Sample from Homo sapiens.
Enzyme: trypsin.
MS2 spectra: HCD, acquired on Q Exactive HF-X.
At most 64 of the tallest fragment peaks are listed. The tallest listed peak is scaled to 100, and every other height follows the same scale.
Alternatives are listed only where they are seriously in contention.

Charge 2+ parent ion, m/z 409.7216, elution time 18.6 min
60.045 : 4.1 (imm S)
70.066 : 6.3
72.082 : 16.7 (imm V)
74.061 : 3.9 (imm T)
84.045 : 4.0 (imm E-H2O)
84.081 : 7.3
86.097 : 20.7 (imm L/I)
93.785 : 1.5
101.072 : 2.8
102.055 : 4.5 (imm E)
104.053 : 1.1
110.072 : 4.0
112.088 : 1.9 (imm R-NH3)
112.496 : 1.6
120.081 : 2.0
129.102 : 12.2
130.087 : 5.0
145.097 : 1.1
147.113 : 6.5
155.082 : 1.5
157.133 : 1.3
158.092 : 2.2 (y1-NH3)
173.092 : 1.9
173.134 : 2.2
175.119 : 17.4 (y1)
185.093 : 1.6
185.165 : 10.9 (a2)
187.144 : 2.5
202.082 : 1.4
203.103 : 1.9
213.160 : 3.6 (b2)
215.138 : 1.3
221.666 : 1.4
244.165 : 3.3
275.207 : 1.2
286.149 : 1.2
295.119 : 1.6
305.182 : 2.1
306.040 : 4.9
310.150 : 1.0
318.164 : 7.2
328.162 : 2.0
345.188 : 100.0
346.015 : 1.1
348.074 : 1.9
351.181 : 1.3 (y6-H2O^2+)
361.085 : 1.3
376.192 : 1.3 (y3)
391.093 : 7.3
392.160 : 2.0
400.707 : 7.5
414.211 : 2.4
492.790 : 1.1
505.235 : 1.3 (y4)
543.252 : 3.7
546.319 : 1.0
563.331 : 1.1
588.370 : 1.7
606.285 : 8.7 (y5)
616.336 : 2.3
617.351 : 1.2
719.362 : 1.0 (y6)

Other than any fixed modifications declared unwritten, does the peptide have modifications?
No modification to report.

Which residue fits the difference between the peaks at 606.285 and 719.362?
The step is 113.077; leucine or isoleucine (L/I) has residue mass 113.084 and matches it.

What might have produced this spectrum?
#1 VLTESNR | 95%

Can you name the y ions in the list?
y1, y3, y4, y5 and y6.

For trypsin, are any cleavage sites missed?
The peptide contains none.